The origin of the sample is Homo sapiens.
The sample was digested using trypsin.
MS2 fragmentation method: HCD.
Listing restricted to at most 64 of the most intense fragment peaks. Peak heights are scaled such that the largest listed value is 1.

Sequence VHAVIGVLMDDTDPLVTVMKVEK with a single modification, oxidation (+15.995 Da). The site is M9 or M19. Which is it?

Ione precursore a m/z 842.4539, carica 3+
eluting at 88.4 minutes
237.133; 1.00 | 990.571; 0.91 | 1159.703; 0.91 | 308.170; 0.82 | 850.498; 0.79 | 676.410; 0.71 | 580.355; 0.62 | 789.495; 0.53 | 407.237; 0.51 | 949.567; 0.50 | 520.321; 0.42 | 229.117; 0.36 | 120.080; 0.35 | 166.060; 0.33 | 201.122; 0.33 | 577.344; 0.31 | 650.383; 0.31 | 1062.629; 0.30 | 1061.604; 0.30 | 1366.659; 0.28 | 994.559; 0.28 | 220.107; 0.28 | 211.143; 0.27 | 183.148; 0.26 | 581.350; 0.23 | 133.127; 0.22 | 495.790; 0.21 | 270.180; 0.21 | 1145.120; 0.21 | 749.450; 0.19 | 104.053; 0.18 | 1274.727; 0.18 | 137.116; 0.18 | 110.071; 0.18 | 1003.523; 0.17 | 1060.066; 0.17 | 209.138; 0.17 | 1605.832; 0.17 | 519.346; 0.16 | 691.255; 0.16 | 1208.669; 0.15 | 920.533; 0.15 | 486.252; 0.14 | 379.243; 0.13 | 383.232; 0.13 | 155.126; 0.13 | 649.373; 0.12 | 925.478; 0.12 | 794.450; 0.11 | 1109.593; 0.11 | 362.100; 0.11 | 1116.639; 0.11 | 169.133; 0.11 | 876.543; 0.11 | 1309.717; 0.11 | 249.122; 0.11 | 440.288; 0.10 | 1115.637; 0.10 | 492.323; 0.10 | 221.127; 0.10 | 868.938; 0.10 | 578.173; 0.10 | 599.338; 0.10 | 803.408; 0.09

Localized to M19: VHAVIGVLMDDTDPLVTVM(+15.99)KVEK. The evidence from y9 at 1062.629, y11 at 1274.727 and b13 at 1366.659 fits M19 and not M9.

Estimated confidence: 90%
Marked peaks: 1062.629 = y9; 1274.727 = y11; 1605.832 = y14; 803.408 = y14²⁺; 868.938 = y15²⁺; 925.478 = y16²⁺; 1003.523 = y18²⁺; 1060.066 = y19²⁺; 1109.593 = y20²⁺; 1145.120 = y21²⁺; 237.133 = b2; 308.170 = b3; 407.237 = b4; 520.321 = b5; 577.344 = b6; 676.410 = b7; 789.495 = b8; 920.533 = b9; 1366.659 = b13; 209.138 = a2; 270.180 = int(VIG); 362.100 = int(MDD); 104.053 = M immonium; 110.071 = H immonium